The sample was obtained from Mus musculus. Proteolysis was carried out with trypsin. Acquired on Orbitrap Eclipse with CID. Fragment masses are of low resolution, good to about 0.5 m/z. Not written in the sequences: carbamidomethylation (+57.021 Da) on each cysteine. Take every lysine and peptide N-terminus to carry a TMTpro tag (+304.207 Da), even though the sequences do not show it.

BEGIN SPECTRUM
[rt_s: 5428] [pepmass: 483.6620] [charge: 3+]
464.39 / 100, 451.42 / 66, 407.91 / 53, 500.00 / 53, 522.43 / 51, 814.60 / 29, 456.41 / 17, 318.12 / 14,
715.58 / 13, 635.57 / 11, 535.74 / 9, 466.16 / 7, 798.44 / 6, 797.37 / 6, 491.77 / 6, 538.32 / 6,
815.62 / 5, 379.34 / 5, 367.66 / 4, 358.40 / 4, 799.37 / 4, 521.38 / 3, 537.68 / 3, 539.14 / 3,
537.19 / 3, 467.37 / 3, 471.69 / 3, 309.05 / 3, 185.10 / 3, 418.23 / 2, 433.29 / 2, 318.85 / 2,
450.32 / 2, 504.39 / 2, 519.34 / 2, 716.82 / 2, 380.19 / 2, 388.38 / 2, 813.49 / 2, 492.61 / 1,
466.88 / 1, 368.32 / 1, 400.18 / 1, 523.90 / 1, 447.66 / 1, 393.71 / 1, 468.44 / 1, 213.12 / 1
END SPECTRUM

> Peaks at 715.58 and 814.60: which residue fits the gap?
Gap: 99.02 | Match: valine (V) | Residue mass: 99.07

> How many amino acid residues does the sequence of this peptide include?
Peptide length = 8 residues.

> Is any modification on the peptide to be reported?
No, nothing to report.

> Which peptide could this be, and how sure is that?
LTPVVLAK (0.99)

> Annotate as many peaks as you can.
451.42 = y1; 522.43 = y2; 635.57 = y3; 318.12 = y3(2+); 418.23 = b1; 715.58 = b4; 358.40 = b4(2+); 814.60 = b5; 407.91 = b5(2+); 464.39 = b6(2+); 500.00 = b7(2+); 815.62 = b5 isotope